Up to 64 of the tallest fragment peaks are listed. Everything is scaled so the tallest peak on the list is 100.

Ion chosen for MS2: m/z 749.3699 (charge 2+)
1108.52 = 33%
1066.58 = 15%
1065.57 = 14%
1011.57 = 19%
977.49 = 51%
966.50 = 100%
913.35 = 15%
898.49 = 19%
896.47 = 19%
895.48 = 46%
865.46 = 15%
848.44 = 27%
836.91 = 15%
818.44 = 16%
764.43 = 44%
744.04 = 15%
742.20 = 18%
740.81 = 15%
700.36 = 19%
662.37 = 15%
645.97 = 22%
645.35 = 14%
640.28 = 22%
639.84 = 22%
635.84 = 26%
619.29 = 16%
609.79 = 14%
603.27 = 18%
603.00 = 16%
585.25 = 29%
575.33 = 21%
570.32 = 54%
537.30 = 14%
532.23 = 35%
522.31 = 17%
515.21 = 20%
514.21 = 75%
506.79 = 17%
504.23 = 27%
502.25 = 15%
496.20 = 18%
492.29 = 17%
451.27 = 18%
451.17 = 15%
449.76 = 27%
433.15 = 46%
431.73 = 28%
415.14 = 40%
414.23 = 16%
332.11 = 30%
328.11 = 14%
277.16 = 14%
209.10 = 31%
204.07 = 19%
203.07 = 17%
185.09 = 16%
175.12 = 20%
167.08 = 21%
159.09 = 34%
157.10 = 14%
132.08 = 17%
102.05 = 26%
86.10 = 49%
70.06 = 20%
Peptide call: SDETVAMIEAYLR (firm)
Calculated mass: 1496.7181 Da | Matched intensity: 39% | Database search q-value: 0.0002 | Protein match: Aconitate hydratase (L484_001993, W9RLC6) | Location: 392-404 | Precursor neutral mass: 1496.725 Da | Residues the ladder does not order: S1-E3, I8-E9, Y11-L12
Labelled peaks: 966.50 = y8 | 514.21 = b5-H2O | 86.10 = immonium L/I | 895.48 = y7 | 433.15 = b4 | 764.43 = y6 | 415.14 = b4-H2O | 532.23 = b5 | 332.11 = b3 | 585.25 = b6-H2O | 639.84 = y11-NH3^2 | 175.12 = y1 | 451.27 = y3 | 603.27 = b6 | 522.31 = y4 | 1066.58 = y9 M+1 | 1065.57 = y9
Probable co-eluting peptide: AHAVHPITALQMEWSLWTR, 3+, precursor 749.72. Ions: 575.33 = y4 | 662.37 = y5 | 848.44 = y6 | 898.49 = b9 | 977.49 = y7 | 1011.57 = b10 | 1108.52 = y8

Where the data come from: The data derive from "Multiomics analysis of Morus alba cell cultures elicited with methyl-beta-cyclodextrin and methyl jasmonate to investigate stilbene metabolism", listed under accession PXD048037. Sample origin: Morus alba. Lyophilized cells washed, phenol protein extraction, methanol/ammonium acetate precipitation, trypsin digestion, C18 cleanup; Agilent 1290 UHPLC with AdvanceBio Peptide mapping column, 3-40% ACN gradient, 6550 iFunnel Q-TOF, Auto MS/MS top 20, label-free. Sample details: material: suspension culture cells; extract: total protein, phenol extraction, tryptic digest; time: 48 h. Peptides were generated by digestion with trypsin. Precursors were fragmented using CID; instrument: 6550 iFunnel Q-TOF LC/MS.